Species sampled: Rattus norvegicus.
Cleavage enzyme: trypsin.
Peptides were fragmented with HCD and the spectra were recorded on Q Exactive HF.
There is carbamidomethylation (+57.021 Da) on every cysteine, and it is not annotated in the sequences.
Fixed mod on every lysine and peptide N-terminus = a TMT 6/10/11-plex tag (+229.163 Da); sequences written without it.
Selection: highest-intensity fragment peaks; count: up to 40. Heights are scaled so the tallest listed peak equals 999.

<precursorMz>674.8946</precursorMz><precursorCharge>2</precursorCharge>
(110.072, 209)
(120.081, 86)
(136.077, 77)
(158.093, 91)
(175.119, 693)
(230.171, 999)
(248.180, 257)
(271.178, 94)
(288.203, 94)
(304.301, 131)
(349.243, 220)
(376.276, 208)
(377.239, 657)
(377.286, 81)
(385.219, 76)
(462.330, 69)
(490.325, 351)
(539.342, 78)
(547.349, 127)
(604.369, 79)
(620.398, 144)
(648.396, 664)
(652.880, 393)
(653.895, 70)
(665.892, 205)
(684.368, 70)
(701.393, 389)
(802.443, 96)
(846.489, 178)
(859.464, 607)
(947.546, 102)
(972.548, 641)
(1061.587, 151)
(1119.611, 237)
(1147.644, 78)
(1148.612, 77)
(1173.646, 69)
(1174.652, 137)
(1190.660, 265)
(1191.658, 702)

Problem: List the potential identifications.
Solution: FLGTPTTNLR (99%)

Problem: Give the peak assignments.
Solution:
  120.081 imm. F
  158.093 y1-17
  175.119 y1
  230.171 whole tag
  271.178 y2-17
  288.203 y2
  349.243 a1
  377.239 b1
  385.219 y3-17
  462.330 a2
  490.325 b2
  547.349 b3
  620.398 a4
  648.396 b4
  665.892 precursor-18^2+
  684.368 y6-17
  701.393 y6
  802.443 y7
  846.489 b6
  859.464 y8
  947.546 b7
  972.548 y9
  1061.587 b8
  1174.652 b9

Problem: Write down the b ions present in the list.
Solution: b1, b2, b3, b4, b6, b7, b8 and b9.

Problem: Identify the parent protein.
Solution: Steryl-sulfatase (Sts, P15589), residues 158 to 167.

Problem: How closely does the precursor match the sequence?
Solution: The mass error is +2.5 ppm, as the calculated m/z is 674.8929.

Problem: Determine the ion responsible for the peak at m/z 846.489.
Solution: The m/z 846.489 peak is b6, meaning the first 6 residues (FLGTPT), charge 1+.